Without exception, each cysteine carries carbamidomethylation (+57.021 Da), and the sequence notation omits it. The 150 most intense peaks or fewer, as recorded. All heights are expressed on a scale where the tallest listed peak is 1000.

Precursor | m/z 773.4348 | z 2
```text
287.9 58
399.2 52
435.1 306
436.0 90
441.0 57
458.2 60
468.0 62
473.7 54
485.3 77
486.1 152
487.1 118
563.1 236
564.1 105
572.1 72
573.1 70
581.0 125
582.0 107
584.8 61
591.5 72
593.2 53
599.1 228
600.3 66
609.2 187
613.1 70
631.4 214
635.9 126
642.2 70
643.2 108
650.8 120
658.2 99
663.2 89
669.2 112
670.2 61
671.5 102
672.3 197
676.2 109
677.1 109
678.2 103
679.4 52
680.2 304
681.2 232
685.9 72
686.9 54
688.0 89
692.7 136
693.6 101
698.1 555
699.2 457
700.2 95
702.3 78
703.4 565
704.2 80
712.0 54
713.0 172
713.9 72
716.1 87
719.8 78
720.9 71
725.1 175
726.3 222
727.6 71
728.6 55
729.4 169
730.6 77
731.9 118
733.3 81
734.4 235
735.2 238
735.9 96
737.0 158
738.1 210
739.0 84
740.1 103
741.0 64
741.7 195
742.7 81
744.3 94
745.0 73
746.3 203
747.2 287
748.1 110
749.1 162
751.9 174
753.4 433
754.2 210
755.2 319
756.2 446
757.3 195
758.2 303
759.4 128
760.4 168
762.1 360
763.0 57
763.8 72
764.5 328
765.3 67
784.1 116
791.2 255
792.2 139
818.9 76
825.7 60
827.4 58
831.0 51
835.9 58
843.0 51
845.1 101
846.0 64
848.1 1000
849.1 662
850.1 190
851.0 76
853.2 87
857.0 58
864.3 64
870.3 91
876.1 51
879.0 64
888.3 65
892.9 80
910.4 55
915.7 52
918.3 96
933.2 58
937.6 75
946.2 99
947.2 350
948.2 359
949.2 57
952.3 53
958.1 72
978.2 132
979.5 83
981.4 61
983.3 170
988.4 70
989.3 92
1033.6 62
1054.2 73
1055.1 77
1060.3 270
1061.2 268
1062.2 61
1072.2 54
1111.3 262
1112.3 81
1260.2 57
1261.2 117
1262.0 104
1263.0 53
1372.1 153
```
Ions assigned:
- y2, 287.9
- y3, 435.1
- y3 isotope, 436.0
- b5-H2O, 468.0
- b5, 486.1
- y4, 563.1
- y4 isotope, 564.1
- b6-H2O, 581.0
- b6, 599.1
- b6 isotope, 600.3
- y5-H2O, 658.2
- y5, 676.2
- b7-H2O, 680.2
- b7, 698.1
- b8, 755.2
- precursor-H2O++, 764.5
- y6, 791.2
- y6 isotope, 792.2
- y7, 848.1
- y7 isotope, 849.1
- b9, 870.3
- y8, 947.2
- b10, 983.3
- y9, 1060.3
- b11, 1111.3
- b11 isotope, 1112.3
Peptide: ASLDVLVGDLQFLR (99%)
Calculated mass: 1544.8562 Da | Matched intensity: 30% | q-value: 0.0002 | Order not shown by the fragments: A1-V5, L13-R14

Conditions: Proteolytic enzyme: trypsin. Precursor fragmentation: CID. Fragments were measured at unit resolution, so match them within 0.5 m/z.